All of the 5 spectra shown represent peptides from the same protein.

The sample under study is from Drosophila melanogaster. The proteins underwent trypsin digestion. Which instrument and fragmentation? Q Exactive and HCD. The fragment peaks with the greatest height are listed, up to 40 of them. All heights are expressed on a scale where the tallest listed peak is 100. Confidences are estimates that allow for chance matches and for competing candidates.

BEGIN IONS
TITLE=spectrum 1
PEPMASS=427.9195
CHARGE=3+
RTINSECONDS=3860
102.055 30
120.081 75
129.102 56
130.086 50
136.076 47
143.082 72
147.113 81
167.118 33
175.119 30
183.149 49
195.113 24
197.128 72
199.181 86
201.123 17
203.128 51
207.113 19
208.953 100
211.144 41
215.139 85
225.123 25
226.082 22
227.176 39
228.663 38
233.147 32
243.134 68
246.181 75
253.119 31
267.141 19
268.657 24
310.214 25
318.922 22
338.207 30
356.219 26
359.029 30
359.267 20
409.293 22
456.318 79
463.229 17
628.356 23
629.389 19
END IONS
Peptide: ELLLENNPIVK - 99%
Assigned peaks:
m/z 147.113: y_1
m/z 246.181: y_2
m/z 359.267: y_3
m/z 456.318: y_4
m/z 228.663: y_4 2+
m/z 243.134: b_2
m/z 356.219: b_3
m/z 129.102: y_1-H2O
m/z 130.086: y_1-NH3
m/z 225.123: b_2-H2O
m/z 338.207: b_3-H2O
m/z 102.055: a_1
m/z 215.139: a_2
m/z 310.214: internal-PIV

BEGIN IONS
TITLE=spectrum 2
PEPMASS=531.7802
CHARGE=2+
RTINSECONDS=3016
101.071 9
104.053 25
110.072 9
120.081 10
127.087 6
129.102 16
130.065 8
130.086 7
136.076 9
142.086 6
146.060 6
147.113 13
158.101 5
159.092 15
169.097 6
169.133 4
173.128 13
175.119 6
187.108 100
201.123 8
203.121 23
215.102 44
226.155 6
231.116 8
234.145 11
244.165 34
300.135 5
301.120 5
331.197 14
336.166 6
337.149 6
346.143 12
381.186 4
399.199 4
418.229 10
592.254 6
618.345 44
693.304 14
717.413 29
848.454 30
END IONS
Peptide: DVMVSLSSPK - 99%
Assigned peaks:
m/z 147.113: y_1
m/z 244.165: y_2
m/z 331.197: y_3
m/z 418.229: y_4
m/z 618.345: y_6
m/z 717.413: y_7
m/z 848.454: y_8
m/z 215.102: b_2
m/z 346.143: b_3
m/z 129.102: y_1-H2O
m/z 130.086: y_1-NH3
m/z 226.155: y_2-H2O
m/z 187.108: a_2
m/z 173.128: internal-SL-CO
m/z 201.123: internal-SL
m/z 203.121: internal-VM-CO
m/z 231.116: internal-VM
m/z 104.053: immonium M

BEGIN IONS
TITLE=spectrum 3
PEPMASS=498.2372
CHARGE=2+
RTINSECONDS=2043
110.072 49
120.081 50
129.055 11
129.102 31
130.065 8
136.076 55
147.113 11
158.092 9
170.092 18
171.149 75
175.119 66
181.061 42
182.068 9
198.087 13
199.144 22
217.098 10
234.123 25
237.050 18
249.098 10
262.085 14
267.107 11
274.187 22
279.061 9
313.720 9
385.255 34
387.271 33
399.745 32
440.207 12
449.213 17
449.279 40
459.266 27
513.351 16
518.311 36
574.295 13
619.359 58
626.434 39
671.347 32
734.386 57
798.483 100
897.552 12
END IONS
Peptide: NM[Oxidation]DTMLVR - 99%
Assigned peaks:
m/z 175.119: y_1
m/z 274.187: y_2
m/z 387.271: y_3
m/z 518.311: y_4
m/z 619.359: y_5
m/z 734.386: y_6
m/z 262.085: b_2
m/z 158.092: y_1-NH3
m/z 198.087: b_2-CH4SO

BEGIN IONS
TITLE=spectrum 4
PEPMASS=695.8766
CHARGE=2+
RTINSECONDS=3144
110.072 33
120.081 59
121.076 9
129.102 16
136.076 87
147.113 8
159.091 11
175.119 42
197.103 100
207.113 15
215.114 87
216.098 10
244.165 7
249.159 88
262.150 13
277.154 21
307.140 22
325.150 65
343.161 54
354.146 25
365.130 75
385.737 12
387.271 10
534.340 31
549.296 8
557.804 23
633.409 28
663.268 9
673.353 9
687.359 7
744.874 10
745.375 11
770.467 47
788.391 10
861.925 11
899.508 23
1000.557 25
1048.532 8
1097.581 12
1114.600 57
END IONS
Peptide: YINTEHVFLVR - 99%
Assigned peaks:
m/z 175.119: y_1
m/z 387.271: y_3
m/z 534.340: y_4
m/z 633.409: y_5
m/z 770.467: y_6
m/z 385.737: y_6 2+
m/z 899.508: y_7
m/z 1000.557: y_8
m/z 1114.600: y_9
m/z 557.804: y_9 2+
m/z 277.154: b_2
m/z 1097.581: y_9-NH3
m/z 249.159: a_2
m/z 687.359: parent-NH3 2+
m/z 216.098: internal-NT
m/z 110.072: immonium H
m/z 120.081: immonium F
m/z 136.076: immonium Y

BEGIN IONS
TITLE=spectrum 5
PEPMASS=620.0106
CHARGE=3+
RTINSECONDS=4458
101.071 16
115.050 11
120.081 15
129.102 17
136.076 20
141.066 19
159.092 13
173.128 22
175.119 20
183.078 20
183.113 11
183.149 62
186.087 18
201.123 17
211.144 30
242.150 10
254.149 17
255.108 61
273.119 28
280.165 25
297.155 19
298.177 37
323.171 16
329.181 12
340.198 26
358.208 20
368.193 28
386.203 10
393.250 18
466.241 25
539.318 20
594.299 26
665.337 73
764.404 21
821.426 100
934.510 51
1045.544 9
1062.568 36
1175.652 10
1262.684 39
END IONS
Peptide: GGASIPISIQLGVAQYQR - 99%
Assigned peaks:
m/z 175.119: y_1
m/z 466.241: y_3
m/z 594.299: y_4
m/z 665.337: y_5
m/z 764.404: y_6
m/z 821.426: y_7
m/z 934.510: y_8
m/z 1062.568: y_9
m/z 1175.652: y_10
m/z 1262.684: y_11
m/z 115.050: b_2
m/z 186.087: b_3
m/z 273.119: b_4
m/z 386.203: b_5
m/z 1045.544: y_9-NH3
m/z 255.108: b_4-H2O
m/z 368.193: b_5-H2O
m/z 358.208: a_5
m/z 173.128: internal-SI-CO
m/z 183.113: internal-SI-H2O
m/z 183.149: internal-IP-CO
m/z 201.123: internal-SI
m/z 211.144: internal-IP
m/z 242.150: internal-IQ
m/z 280.165: internal-SIP-H2O
m/z 298.177: internal-SIP
m/z 329.181: internal-SIQ
m/z 539.318: internal-PISIQ
m/z 101.071: immonium Q
m/z 136.076: immonium Y

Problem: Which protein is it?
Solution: Nuclear RNA export factor 2 (nxf2, Q9VV73).

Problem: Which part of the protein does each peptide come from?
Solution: NMDTMLVR (86-93), GGASIPISIQLGVAQYQR (113-130), ELLLENNPIVK (252-262), YINTEHVFLVR (364-374), DVMVSLSSPK (450-459).

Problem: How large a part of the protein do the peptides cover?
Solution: A total of 58 of 841 residues (7%).